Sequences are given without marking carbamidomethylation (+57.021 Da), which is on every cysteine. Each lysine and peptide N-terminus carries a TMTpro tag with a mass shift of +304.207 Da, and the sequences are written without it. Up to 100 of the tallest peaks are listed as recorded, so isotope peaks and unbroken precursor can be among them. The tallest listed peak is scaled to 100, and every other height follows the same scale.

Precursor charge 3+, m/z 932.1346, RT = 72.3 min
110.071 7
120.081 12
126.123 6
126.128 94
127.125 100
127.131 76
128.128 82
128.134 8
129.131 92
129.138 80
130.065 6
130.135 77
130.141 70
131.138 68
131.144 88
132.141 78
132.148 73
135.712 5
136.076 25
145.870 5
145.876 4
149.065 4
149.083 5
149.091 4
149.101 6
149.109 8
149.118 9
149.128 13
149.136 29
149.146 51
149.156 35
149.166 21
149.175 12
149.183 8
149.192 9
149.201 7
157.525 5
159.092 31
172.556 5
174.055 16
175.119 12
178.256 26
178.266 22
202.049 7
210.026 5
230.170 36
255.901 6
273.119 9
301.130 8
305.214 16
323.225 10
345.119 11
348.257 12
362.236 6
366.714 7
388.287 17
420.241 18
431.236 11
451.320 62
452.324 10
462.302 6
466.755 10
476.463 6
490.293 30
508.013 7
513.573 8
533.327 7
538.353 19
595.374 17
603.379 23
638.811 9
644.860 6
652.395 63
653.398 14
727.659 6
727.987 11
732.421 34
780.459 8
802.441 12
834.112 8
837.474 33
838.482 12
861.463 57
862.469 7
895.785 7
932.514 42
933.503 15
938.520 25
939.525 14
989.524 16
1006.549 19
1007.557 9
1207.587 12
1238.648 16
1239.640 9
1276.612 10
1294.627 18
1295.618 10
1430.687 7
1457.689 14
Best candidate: GQIEEAGW(diox)SYVGGWTGQGGSK (good, 90%)
Modifications: dioxidation on W8; Chemical formula: C111[13C]14H186N28[15N]4O40; Calculated mass: 2793.3855 Da; Mass error: -1.3 ppm; Explained intensity: 69%; Bonds covered: 17 of 20; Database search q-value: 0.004; Species: Mus musculus; Precursor neutral mass: 2793.382 Da
Fragment assignments:
m/z 451.320: y1
m/z 538.353: y2
m/z 595.374: y3
m/z 652.395: y4
m/z 780.459: y5
m/z 837.474: y6
m/z 938.520: y7
m/z 1238.648: y10
m/z 362.236: b1
m/z 490.293: b2
m/z 603.379: b3
m/z 732.421: b4
m/z 861.463: b5
m/z 989.524: b7
m/z 1207.587: b8
m/z 1294.627: b9
m/z 1457.689: b10
m/z 1276.612: b9-H2O
m/z 462.302: a2
m/z 301.130: int GGW
m/z 136.076: Imm-Y
m/z 159.092: Imm-W
m/z 305.214: whole tag
m/z 126.123: reporter
m/z 126.128: reporter
m/z 127.125: reporter
m/z 127.131: reporter
m/z 128.128: reporter
m/z 128.134: reporter
m/z 129.131: reporter
m/z 129.138: reporter
m/z 130.135: reporter
m/z 130.141: reporter
m/z 131.138: reporter
m/z 131.144: reporter
m/z 132.141: reporter
m/z 132.148: reporter
m/z 452.324: y1 isotope
m/z 653.398: y4 isotope
m/z 838.482: y6 isotope
m/z 862.469: b5 isotope
m/z 939.525: y7 isotope

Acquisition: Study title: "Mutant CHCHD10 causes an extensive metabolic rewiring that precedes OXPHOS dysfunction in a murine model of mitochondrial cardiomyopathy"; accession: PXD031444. Species of origin: Mus musculus. The sample: material: heart. Digestion protease: trypsin. The peptide ions were fragmented by HCD; the mass spectrometer was Orbitrap Fusion Lumos.